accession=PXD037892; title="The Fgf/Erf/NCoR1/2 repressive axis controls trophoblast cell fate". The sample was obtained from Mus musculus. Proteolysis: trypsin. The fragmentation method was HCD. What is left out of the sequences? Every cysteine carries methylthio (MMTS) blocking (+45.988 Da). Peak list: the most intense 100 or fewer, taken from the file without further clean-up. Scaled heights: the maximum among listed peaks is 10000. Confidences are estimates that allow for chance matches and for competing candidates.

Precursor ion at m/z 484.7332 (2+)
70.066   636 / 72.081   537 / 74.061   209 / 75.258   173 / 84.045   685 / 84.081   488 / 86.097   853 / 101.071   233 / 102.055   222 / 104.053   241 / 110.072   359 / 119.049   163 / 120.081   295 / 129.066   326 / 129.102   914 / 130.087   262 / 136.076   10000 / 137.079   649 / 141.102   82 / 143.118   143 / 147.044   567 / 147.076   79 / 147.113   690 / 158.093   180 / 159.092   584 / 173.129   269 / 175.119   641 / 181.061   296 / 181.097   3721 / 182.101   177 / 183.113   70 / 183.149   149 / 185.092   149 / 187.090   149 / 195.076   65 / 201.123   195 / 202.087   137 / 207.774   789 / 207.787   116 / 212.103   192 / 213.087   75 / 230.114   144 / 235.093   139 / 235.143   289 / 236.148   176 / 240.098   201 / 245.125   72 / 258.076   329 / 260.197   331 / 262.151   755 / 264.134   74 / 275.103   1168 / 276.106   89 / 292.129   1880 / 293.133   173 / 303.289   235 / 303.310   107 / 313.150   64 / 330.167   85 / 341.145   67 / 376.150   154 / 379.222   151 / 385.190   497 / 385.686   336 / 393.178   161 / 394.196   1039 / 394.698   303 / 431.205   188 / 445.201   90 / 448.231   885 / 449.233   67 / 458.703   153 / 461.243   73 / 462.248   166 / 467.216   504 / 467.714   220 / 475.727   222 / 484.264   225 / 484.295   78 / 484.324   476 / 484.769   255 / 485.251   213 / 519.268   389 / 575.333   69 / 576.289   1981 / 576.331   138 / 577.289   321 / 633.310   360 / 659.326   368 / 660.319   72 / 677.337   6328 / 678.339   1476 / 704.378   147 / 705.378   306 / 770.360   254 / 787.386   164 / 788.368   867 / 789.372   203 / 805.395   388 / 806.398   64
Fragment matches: 74.061 immonium T | 84.045 immonium Q-NH3 | 101.071 immonium Q | 129.066 internal GA | 136.076 immonium Y | 137.079 immonium Y isotope | 158.093 y1-NH3 | 159.092 immonium W | 175.119 y1 | 212.103 internal QT-H2O | 230.114 internal QT | 245.125 y2-NH3 | 262.151 y2 | 264.134 a2 | 275.103 b2-NH3 | 276.106 b2-NH3 isotope | 292.129 b2 | 293.133 b2 isotope | 330.167 y6-H2O 2+ | 376.150 b3-NH3 | 393.178 b3 | 394.196 y7-H2O 2+ | 394.698 y7-H2O 2+ isotope | 431.205 y3-NH3 | 448.231 y3 | 449.233 y3 isotope | 475.727 parent-H2O 2+ | 519.268 y4 | 576.289 y5 | 577.289 y5 isotope | 659.326 y6-H2O | 677.337 y6 | 678.339 y6 isotope | 787.386 y7-H2O | 788.368 y7-NH3 | 789.372 y7-NH3 isotope | 805.395 y7 | 806.398 y7 isotope
Interpretation: YQTGAWSR (confidence 0.99)
Mods: none
Theoretical neutral mass: 967.4512 Da
Explained intensity: 63%
Cleavages seen: 7 of 7
Protein match: Inactive tyrosine-protein kinase PRAG1 (Prag1, Q571I4)
Protein positions: 604-611
Measured neutral mass: 967.452 Da